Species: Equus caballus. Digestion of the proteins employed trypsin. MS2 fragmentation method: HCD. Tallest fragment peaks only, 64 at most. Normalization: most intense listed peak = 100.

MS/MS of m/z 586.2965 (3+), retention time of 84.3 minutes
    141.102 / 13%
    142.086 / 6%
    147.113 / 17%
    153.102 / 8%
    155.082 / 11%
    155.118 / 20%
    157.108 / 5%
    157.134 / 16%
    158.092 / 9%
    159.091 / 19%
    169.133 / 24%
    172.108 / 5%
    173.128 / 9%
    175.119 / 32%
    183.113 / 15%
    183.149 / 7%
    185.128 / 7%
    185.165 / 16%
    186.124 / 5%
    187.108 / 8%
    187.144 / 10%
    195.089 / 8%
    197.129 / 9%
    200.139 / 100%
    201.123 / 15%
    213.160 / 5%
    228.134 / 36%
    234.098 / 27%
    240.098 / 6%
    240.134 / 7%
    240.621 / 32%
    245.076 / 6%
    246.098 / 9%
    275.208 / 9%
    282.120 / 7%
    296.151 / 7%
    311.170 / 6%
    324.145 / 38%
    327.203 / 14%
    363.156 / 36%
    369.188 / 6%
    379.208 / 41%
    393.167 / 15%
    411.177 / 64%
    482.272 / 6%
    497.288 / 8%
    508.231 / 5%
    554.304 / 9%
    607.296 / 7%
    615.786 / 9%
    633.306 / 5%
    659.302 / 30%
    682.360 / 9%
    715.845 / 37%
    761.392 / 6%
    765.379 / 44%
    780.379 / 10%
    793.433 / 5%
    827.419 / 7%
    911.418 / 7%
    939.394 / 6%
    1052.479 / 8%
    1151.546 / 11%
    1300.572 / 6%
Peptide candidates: {"NIVLSGGSTMFRDFGR": "90%"}
Modifications: none
Monoisotopic mass: 1755.8726 Da
Mass error: -2.8 ppm
Share of listed intensity explained: 39%
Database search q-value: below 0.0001
Order not fixed by the main ion series: N1-I2, G6-D13, F14-G15
Assigned peaks:
mz,ion
175.12,y1 +R
379.21,y3 +FG
615.79,y11++
659.30,y12++ +S
715.85,y13++ +L
765.38,y14++ +V
228.13,b2 +NI
327.20,b3 +V
157.11,y1-H2O
158.09,y1-NH3
633.31,y5-NH3
780.38,y6-NH3
911.42,y7-NH3
1300.57,y12-NH3
200.14,a2